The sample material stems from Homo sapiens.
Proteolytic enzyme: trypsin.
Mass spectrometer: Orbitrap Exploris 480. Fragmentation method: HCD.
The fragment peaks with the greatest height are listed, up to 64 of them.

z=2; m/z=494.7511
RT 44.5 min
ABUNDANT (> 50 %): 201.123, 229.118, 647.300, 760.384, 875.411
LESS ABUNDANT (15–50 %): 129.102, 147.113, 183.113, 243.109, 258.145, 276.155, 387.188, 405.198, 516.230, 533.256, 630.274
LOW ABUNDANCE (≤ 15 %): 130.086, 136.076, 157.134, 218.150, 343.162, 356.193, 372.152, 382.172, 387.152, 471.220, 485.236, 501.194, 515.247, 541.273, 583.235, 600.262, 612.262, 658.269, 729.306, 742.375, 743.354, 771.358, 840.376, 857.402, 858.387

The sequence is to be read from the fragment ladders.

Precursor m/z 494.7511, charge 2+, neutral mass 987.488 Da.

Beginning at water plus a proton (19.018), read the y ions from the C-terminus:
y1 147.113: +128.095 = K
y2 276.155: +129.042 = E
y3 405.198: +129.043 = E
y4 533.256: +128.058 = Q
y5 647.300: +114.044 = N
y6 760.384: +113.084 = L/I
y7 875.411: +115.027 = D
Delta mass, final y ion to intact peptide (MH+): 113.08 = L/I

LDLNQEEK matches; calculated mass 987.487 Da. These steps cannot tell L from I.

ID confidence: almost certain, 99%
What each peak is: [(147.113, "y1+"), (276.155, "y2+"), (405.198, "y3+"), (533.256, "y4+"), (647.300, "y5+"), (760.384, "y6+"), (875.411, "y7+"), (229.118, "b2+"), (129.102, "y1-H2O+"), (130.086, "y1-NH3+"), (258.145, "y2-H2O+"), (387.188, "y3-H2O+"), (515.247, "y4-H2O+"), (516.230, "y4-NH3+"), (630.274, "y5-NH3+"), (742.375, "y6-H2O+"), (743.354, "y6-NH3+"), (857.402, "y7-H2O+"), (858.387, "y7-NH3+"), (201.123, "a2+"), (243.109, "internal-NQ"), (343.162, "internal-DLN"), (356.193, "internal-LNQ"), (372.152, "internal-NQE"), (387.152, "internal-QEE"), (471.220, "internal-DLNQ"), (485.236, "internal-LNQE"), (501.194, "internal-NQEE")]